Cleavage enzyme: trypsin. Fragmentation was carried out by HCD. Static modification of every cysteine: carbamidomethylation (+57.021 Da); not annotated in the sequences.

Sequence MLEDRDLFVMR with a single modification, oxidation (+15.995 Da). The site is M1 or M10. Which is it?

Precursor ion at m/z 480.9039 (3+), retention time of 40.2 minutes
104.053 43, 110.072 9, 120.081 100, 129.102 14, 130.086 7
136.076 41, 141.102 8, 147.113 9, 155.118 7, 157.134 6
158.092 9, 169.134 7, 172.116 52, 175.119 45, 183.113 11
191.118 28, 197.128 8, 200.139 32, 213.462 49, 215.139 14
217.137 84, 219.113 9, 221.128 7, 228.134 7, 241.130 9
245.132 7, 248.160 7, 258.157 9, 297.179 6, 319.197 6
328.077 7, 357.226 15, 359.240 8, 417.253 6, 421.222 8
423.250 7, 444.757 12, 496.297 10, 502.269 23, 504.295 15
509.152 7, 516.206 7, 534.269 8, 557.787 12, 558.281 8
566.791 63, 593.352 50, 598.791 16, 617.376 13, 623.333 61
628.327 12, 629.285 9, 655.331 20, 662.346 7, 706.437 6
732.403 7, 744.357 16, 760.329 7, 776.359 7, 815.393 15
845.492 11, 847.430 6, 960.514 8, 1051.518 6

Checked against y8++ at 534.269, y9++ at 598.791 and y10++ at 655.331: M10 fits, no fit for M1. Localized to M10: MLEDRDLFVM(ox)R.

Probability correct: 99%
Identified fragments: 175.12 (y1), 421.22 (y3), 534.27 (y8++), 598.79 (y9++), 655.33 (y10++), 245.13 (b2), 760.33 (b6), 158.09 (y1-NH3), 258.16 (y2-CH4SO), 357.23 (y3-CH4SO), 504.30 (y4-CH4SO), 617.38 (y5-CH4SO), 732.40 (y6-CH4SO), 502.27 (y8-CH4SO++), 566.79 (y9-CH4SO++), 623.33 (y10-CH4SO++), 217.14 (a2), 516.21 (int(EDRD)), 104.05 (imm M), 120.08 (imm F)